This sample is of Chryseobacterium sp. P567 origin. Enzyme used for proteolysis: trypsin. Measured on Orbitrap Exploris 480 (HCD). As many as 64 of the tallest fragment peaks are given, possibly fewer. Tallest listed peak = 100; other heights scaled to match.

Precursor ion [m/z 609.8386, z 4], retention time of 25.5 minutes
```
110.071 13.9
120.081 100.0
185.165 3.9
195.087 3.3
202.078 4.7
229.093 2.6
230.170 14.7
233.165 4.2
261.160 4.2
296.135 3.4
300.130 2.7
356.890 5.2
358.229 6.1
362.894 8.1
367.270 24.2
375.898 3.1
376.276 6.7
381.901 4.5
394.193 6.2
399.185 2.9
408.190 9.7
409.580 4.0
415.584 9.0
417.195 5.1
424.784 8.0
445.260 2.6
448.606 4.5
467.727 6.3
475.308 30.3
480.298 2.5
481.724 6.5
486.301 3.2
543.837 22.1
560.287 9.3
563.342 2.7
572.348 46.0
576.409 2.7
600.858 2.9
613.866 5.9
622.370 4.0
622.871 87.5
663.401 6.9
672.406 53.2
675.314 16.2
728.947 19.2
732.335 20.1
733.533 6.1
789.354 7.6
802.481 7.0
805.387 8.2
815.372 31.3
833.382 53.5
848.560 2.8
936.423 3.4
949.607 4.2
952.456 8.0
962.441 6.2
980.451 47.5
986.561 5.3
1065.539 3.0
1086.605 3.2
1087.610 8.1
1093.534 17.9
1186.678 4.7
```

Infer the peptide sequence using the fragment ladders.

For precursor m/z 609.8386 and charge 4+: neutral mass 2435.325 Da.

y ions, from the C-terminus, starting at water plus a proton (19.018):
y1 376.276: +357.258 = K(+229.16)
y2 733.533: +357.257 = K(+229.16)
y3 848.560: +115.027 = D
y4 949.607: +101.047 = T
Delta (MH+ - last y): 1486.73 = an unassigned stretch

b series, N-terminal end first, starting from the mass of a proton (1.007):
b1 358.229: +357.222 = Q with the terminal +229.16
b2 445.260: +87.031 = S
b3 560.287: +115.027 = tentatively D
b4 675.314: +115.027 = D
b5 732.335: +57.021 = G
b6 833.382: +101.047 = T
b7 980.451: +147.069 = F
b8 1093.534: +113.083 = L/I

b 1093.534 plus y 949.607 differs from the neutral mass plus two protons by 394.20 = an unassigned stretch

So far the sequence reads (tmt)-QS[115.027 Da]DGTFL[394.20 Da]TDK(tmt)K(tmt), with masses in place of the unread parts. Any L could be I.

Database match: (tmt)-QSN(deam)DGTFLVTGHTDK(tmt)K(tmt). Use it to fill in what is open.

N(deam) weighs 115.027, for the gap of 115.027.
VTGH weighs 394.196, for the gap of 394.20.
Calculated mass 2435.326 Da; observed 2435.325 Da.

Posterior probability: 99%
Peak annotations: imm. F at 120.08, y7++ at 622.87, b6 at 833.38, y8++ at 672.41, b7 at 980.45, y6++ at 572.35, b6-H2O at 815.37, y4++ at 475.31, y2++ at 367.27, y5++ at 543.84, b5 at 732.34, y9++ at 728.95, b8 at 1093.53, b4 at 675.31, tag ion at 230.17, imm. H at 110.07, b3 at 560.29, y7+++ at 415.58, a6 at 805.39, y5+++ at 362.89, a7 at 952.46, y3++ at 424.78, y10++ at 802.48, y8-H2O++ at 663.40, y1 at 376.28, b7-H2O at 962.44, y2 at 733.53, b1 at 358.23, y7-H2O++ at 613.87, y8+++ at 448.61, y6+++ at 381.90, internal FL at 261.16, internal FL-CO at 233.17, y4 at 949.61, internal TGH at 296.14, internal GH at 195.09, y9+++ at 486.30, a8 at 1065.54, y3 at 848.56, y6-H2O++ at 563.34, b2 at 445.26